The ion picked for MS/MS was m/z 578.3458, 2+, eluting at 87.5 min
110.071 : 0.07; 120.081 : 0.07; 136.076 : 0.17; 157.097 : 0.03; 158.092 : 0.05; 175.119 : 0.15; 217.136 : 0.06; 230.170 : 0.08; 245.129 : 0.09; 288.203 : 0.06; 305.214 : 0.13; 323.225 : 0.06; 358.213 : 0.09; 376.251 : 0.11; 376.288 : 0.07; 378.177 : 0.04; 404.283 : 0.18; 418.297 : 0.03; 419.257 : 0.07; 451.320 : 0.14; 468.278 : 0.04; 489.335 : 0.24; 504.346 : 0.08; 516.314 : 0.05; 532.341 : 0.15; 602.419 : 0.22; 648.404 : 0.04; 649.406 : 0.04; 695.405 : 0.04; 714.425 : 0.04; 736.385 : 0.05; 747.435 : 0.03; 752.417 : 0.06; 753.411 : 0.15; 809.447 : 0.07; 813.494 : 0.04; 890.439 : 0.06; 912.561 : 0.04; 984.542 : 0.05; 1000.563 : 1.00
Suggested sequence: (tmtpro)-VPFIYGR (0.75)
Precursor neutral mass: 1154.677 Da
Peaks accounted for: 175.119 y1 +R; 752.417 y6; 404.283 b1 +(tmtpro)-V; 648.404 b3 +PF; 158.092 y1-NH3; 378.177 y3-NH3; 376.288 a1; 120.081 immonium F; 136.076 immonium Y; 305.214 whole tag

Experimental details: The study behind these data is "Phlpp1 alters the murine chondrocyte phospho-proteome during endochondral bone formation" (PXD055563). Organism: Mus musculus. Sample details: material: chondrocytes; extract: total protein (unenriched); fraction: 07. Protease used: trypsin. The instrument was Orbitrap Fusion Lumos.